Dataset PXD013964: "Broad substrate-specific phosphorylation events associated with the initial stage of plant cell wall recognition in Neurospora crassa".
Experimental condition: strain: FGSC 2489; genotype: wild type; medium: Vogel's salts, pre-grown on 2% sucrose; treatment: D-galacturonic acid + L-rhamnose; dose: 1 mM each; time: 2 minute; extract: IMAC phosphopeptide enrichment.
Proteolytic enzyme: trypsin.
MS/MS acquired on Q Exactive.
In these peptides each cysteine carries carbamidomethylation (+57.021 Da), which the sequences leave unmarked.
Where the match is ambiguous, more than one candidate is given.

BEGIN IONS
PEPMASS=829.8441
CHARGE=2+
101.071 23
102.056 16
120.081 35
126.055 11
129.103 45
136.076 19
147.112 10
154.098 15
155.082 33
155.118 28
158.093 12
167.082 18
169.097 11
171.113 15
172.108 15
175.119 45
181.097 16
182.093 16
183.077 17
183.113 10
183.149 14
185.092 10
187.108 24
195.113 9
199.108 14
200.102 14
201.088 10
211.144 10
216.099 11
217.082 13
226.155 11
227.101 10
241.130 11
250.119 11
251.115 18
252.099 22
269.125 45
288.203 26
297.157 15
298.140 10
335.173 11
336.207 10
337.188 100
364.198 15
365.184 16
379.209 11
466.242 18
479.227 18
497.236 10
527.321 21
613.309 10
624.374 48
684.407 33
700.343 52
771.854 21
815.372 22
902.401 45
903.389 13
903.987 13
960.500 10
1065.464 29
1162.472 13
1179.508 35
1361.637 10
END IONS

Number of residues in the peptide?
The peptide has 14 residues.

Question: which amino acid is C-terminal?
R, arginine.

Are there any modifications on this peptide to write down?
Yes - phosphorylation on S3.

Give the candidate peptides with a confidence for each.
1) QAS[Phospho]INYSDSFSGFR (very high, 99%)

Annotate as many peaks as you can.
101.071 (a1), 120.081 (imm. F), 136.076 (imm. Y), 158.093 (y1-17), 172.108 (a2), 175.119 (y1), 182.093 (b2-18), 183.077 (b2-17), 200.102 (b2), 269.125 (b3-98), 379.209 (y3), 466.242 (y4), 613.309 (y5), 700.343 (y6), 815.372 (y7), 902.401 (y8), 1065.464 (y9), 1162.472 (y10-17), 1179.508 (y10)